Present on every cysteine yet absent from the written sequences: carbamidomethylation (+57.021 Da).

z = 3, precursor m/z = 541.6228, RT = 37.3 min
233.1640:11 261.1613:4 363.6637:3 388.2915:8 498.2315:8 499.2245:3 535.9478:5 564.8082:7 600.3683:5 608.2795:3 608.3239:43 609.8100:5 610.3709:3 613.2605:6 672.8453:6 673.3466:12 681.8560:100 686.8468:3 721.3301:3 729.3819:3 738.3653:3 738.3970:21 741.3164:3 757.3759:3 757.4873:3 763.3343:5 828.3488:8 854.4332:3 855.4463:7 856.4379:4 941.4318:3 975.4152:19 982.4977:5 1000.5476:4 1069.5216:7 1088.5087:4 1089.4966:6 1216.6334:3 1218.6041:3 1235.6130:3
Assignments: 233.1640 = a2; 261.1613 = b2; 388.2915 = y3; 498.2315 = internal-DERP; 535.9478 = precursor-NH3+++; 564.8082 = y9++; 600.3683 = y5; 608.3239 = y10++; 672.8453 = y11-H2O++; 673.3466 = y11-NH3++; 681.8560 = y11++; 721.3301 = b6-NH3; 729.3819 = y12-H2O++; 738.3970 = y12++; 1000.5476 = y8
ID: FLFSQDERPDIKK [99%]
Backbone bonds with an ion: 7 of 12 | Precursor neutral mass: 1621.847 Da | Residues whose order the peaks leave open: D6-R8, P9-D10, I11-K13

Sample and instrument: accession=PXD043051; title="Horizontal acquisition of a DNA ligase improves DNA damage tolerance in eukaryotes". Source species: Adineta vaga. Sample details: material: whole animal soluble protein extract. Peptides were produced with trypsin as the protease. MS/MS acquired on timsTOF Pro.